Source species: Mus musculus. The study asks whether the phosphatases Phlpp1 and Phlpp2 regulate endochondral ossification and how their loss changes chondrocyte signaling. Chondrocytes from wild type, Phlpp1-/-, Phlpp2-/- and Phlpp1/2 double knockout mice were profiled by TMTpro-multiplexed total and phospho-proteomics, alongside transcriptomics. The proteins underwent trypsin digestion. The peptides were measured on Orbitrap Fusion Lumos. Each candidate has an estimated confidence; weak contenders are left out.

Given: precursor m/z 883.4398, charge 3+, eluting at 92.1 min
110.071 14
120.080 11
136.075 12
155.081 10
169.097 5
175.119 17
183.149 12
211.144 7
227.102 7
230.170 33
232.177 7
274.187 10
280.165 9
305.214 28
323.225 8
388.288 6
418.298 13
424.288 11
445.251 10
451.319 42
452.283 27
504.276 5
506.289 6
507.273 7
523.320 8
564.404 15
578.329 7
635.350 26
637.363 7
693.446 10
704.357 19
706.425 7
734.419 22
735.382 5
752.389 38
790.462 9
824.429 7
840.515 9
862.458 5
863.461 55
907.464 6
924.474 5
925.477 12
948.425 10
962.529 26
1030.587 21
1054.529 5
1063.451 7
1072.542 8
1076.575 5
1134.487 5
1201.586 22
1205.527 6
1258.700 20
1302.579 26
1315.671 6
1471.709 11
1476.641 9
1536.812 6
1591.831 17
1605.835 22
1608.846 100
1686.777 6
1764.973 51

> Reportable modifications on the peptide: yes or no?
Yes. What should be reported: a TMTpro tag on the N-terminus and carbamidomethylation on C2.

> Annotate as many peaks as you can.
175.119 = y1; 274.187 = y2; 305.214 = whole tag; 418.298 = b1; 504.276 = y4; 578.329 = b2; 635.350 = b3; 704.357 = y6; 706.425 = a4; 734.419 = b4; 863.461 = b5; 948.425 = y8; 962.529 = b6; 1063.451 = y9; 1134.487 = y10; 1205.527 = y11; 1302.579 = y12; 1476.641 = y14; 1686.777 = y16

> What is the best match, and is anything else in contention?
[TMTpro]-LC[Carbamidomethyl]GVEVPLSSPAADEDAETEVR (99%)
Likely also present: [TMTpro]-SDIDEIVLVGGSTR, 2+, precursor 882.99. Ions: 507.273 = b2; 735.382 = b4; 1030.587 = y10; 1076.575 = b7; 1258.700 = y12